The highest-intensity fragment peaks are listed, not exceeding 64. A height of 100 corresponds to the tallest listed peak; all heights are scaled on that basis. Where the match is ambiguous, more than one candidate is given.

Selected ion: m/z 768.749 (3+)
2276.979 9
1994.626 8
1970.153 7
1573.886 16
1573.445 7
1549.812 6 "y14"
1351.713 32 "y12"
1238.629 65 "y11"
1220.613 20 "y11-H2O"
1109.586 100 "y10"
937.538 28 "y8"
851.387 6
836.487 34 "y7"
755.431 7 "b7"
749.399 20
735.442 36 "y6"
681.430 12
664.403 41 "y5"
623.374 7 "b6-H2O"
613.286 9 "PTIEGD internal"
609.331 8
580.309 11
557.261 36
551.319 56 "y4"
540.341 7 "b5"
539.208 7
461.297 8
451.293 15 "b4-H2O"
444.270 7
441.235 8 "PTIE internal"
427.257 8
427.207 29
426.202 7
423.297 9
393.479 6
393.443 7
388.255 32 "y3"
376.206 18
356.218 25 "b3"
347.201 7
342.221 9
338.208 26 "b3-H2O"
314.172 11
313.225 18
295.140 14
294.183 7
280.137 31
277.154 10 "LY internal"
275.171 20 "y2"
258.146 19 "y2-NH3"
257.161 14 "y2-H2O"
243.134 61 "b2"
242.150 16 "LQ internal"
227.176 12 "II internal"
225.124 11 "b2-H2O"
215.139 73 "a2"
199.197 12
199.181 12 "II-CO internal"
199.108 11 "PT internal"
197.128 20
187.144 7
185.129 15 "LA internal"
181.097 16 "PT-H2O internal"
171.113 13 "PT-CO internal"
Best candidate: EIILATNPTIEGDTTALYLQK
Chance of being right: 99%
Modified residues: none
Formula: C103H170N24O35
Monoisotopic mass: 2303.2260 Da

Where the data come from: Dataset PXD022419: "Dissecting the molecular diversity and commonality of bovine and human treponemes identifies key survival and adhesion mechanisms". Recorded for this sample: organism: Treponema phagedenis; material: cell pellet. The protein sample was treated with trypsin for digestion. Instrument: Q Exactive.